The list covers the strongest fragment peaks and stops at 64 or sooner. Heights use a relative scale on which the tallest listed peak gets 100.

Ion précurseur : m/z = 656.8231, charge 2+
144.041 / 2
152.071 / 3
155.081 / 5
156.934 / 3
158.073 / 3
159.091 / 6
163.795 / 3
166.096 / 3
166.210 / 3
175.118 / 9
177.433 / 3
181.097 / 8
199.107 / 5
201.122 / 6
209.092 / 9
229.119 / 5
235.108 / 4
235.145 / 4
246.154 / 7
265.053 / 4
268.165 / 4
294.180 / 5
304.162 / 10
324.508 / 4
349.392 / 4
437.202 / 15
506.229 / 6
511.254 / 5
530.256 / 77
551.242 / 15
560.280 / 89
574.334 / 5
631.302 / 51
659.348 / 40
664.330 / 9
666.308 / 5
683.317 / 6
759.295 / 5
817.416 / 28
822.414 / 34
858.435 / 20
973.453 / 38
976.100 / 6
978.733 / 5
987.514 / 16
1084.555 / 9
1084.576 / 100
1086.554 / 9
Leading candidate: EPIDNLTPEER [high]
Modified residues: none; Theoretical neutral mass: 1311.6307 Da; Error: +0.8 ppm; Bond coverage: 7 of 10; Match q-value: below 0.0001; Source protein: RNA-binding protein 39 (RBM39, Q14498); Species: Homo sapiens; Residues the ladder does not order: E1-P2, N5-L6, P8-E9
Annotated peaks:
| m/z | ion |
|---|---|
| 175.118 | y1 |
| 199.107 | a2 |
| 209.092 | b2-H2O |
| 304.162 | y2 |
| 437.202 | b4-H2O |
| 530.256 | y4 |
| 551.242 | b5-H2O |
| 631.302 | y5 |
| 664.330 | b6-H2O |
| 858.435 | y7 |
| 973.453 | y8 |
| 1086.554 | y9 |

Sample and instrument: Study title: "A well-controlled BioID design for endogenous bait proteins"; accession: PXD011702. The sample was prepared from Homo sapiens. The sample: strain: HCT116; material: cells; treatment: doxorubicin and biotin; dose: doxorubicin 1 µM; biotin 50 µM; time: 24 h; medium: McCoy's 5A with dialyzed FBS; extract: streptavidin enrichment of biotinylated proteins. Digest: trypsin. The spectra were recorded on Q Exactive. Multiply charged fragments may be listed at their singly charged m/z, since the data were charge-deconvoluted.